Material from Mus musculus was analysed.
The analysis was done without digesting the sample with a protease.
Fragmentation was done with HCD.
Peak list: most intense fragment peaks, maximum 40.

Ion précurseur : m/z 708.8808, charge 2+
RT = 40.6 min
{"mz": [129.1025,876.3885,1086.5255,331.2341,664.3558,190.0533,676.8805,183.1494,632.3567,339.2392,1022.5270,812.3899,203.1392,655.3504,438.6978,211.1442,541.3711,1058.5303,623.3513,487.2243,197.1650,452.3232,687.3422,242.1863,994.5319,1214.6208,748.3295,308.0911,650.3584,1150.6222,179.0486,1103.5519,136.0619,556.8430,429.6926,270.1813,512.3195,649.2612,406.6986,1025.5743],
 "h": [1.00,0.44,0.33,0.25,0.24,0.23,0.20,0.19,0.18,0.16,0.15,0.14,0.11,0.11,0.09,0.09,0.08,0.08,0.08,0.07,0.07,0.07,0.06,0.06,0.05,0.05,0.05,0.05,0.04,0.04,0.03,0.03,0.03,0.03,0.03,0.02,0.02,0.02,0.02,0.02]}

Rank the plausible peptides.
[+42.0106]-M[+15.9949]DTSRVQPIKLA (prob. 99%)

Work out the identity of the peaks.
- int(PI-CO), 183.1494
- b1, 190.0533
- y2, 203.1392
- int(PI), 211.1442
- int(IK), 242.1863
- y3, 331.2341
- int(PIK), 339.2392
- b7-H2O^2+, 429.6926
- b7^2+, 438.6978
- int(PIKL), 452.3232
- b8^2+, 487.2243
- y5, 541.3711
- y10^2+, 556.8430
- b5, 649.2612
- b11-H2O^2+, 655.3504
- b11^2+, 664.3558
- p-CH4SO^2+, 676.8805
- b6, 748.3295
- b7-CH4SO, 812.3899
- b7, 876.3885
- b9-CH4SO, 1022.5270
- a9, 1058.5303
- b9, 1086.5255
- b10-CH4SO, 1150.6222
- b10, 1214.6208

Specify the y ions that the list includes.
y2, y3, y5 and y10.